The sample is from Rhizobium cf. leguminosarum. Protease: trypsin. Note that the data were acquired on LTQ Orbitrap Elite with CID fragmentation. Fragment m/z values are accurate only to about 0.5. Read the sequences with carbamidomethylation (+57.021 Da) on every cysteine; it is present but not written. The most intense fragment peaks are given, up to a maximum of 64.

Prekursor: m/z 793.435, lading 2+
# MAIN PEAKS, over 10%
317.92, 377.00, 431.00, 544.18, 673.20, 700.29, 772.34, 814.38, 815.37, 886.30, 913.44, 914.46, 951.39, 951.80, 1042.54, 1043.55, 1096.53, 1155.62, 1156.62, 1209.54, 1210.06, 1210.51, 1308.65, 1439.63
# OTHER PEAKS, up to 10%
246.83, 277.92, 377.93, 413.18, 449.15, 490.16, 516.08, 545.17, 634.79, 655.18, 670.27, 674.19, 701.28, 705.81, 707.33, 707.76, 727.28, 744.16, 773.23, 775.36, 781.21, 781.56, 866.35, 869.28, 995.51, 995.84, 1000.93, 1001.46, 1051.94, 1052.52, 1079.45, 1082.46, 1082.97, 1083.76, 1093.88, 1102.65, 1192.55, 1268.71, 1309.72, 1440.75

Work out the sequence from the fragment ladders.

The precursor has m/z 793.435 and charge 2+, which gives a neutral mass of 1584.855 Da.

Here is the y series, read from the C-terminus and starting from water plus a proton (19.018):
y2 277.92: +258.90 = perhaps C(+57.02) + V, or K/Q + M (order unknown)
y3 377.00: +99.08 = V
y4 490.16: +113.16 = L/I
y6 700.29: +210.13 = perhaps L/I + P (order unknown)
y7 814.38: +114.09 = N
y8 913.44: +99.06 = V
y9 1042.54: +129.10 = E
y10 1155.62: +113.08 = L/I
y11 1268.71: +113.09 = L/I
Remaining mass between the last y ion and MH+: 317.15 = perhaps M + W (order unknown)

b ladder, starting at 1.007 for a proton, read from the N-terminus:
b2 246.83: +245.82 = perhaps D + M, or F + V, or M(+15.99) + V (order unknown)
b3 317.92: +71.09 = A
b4 431.00: +113.08 = L/I
b5 544.18: +113.18 = L/I
b6 673.20: +129.02 = E
b7 772.34: +99.14 = V
b8 886.30: +113.96 = N
b10 1096.53: +210.23 = perhaps L/I + P (order unknown)
b11 1209.54: +113.01 = L/I
b12 1308.65: +99.11 = V
b13 1439.63: +130.98 = M
MH+ minus water minus the last b ion: 128.22 = K/Q

Partial sequence: (245.82 Da)ALLEVN(210.23 Da)LVM(K/Q). L = Leu or Ile.

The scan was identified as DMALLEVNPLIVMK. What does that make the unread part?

- DM: calculated 246.067, observed 245.82
- PL: calculated 210.137, observed 210.23
The whole peptide comes to 1584.862 Da, against 1584.855 measured.

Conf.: near certain, 99%
Fragment annotation: 277.92: y2 | 377.00: y3 | 490.16: y4 | 700.29: y6 | 814.38: y7 | 913.44: y8 | 1042.54: y9 | 1155.62: y10 | 1268.71: y11 | 634.79: y11++ | 670.27: y12++ | 246.83: b2 | 317.92: b3 | 431.00: b4 | 544.18: b5 | 673.20: b6 | 772.34: b7 | 886.30: b8 | 1096.53: b10 | 1209.54: b11 | 1308.65: b12 | 1439.63: b13 | 413.18: b4-H2O | 655.18: b6-H2O | 869.28: b8-NH3 | 1079.45: b10-NH3 | 1192.55: b11-NH3 | 516.08: a5 | 377.93: y3 iso1 | 545.17: b5 iso1 | 674.19: b6 iso1 | 701.28: y6 iso1 | 773.23: b7 iso1 | 815.37: y7 iso1 | 914.46: y8 iso1 | 1043.55: y9 iso1 | 1156.62: y10 iso1 | 1309.72: b12 iso1 | 1440.75: b13 iso1